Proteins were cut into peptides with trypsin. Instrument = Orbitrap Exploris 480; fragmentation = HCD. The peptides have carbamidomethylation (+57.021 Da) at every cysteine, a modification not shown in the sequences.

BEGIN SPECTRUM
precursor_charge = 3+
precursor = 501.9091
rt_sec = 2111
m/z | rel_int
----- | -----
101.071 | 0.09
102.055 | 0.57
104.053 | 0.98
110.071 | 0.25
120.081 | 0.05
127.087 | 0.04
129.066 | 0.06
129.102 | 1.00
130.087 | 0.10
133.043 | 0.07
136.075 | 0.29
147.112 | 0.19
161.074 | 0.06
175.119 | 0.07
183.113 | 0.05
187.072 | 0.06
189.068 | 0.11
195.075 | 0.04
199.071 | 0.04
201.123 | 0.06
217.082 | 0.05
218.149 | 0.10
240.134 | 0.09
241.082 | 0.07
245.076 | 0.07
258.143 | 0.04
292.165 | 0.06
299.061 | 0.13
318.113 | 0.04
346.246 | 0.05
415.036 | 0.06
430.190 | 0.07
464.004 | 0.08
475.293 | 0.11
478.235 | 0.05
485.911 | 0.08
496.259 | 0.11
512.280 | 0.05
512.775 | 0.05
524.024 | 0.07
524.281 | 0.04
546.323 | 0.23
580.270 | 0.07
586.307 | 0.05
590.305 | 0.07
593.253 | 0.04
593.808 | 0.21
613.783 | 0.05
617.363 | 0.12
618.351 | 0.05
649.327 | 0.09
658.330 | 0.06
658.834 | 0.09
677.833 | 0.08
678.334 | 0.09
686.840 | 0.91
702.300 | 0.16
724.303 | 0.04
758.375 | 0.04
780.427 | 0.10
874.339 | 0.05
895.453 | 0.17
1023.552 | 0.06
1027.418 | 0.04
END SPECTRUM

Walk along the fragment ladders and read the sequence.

Precursor at m/z 501.9091 and 3+, hence neutral mass 1502.705 Da.

y-ion ladder, read starting at the C-terminus, from H2O plus a proton (19.018):
y1 147.112: +128.094 = K
y2 218.149: +71.037 = A
y3 346.246: +128.097 = K
y4 475.293: +129.047 = E
y5 546.323: +71.030 = A
y6 617.363: +71.040 = A
y7 780.427: +163.064 = Y
y8 895.453: +115.026 = D
y9 1023.552: +128.099 = K
Last y ion to MH+: 480.16 = a gap, left open

b ladder from the N-terminus, baseline proton = 1.007:
b2 189.068: +188.061 = perhaps G + M, or S + T (order unknown)
b3 318.113: +129.045 = E
b 724.303: +406.190 = a gap, left open

Joining the ladders at b 318.113 and y 1023.552: 163.06 = Y

Together the steps give <188.061>EYKDYAAEKAK, with each open stretch written as its mass.

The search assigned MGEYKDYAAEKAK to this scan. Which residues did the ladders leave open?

Gap 188.061 -> MG (188.062)
Total: 1502.708 Da calculated, 1502.705 Da from the precursor.

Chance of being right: 99%
Interpreted peaks:
  129.102 y1-H2O
  104.053 imm. M
  686.840 y12(2+)
  102.055 imm. E
  136.075 imm. Y
  546.323 y5
  593.808 y10(2+)
  147.112 y1
  895.453 y8
  617.363 y6
  189.068 b2
  475.293 y4
  218.149 y2
  780.427 y7
  130.087 y1-NH3
  649.327 y11-H2O(2+)
  678.334 y12-NH3(2+)
  240.134 int EK-H2O
  658.834 y11(2+) M+1
  677.833 y12-H2O(2+)
  292.165 int YK
  187.072 int GE
  201.123 y2-NH3
  1023.552 y9
  658.330 y11(2+)
  161.074 a2
  346.246 y3
  512.280 y9(2+)
  318.113 b3
  724.303 b6
  258.143 int EK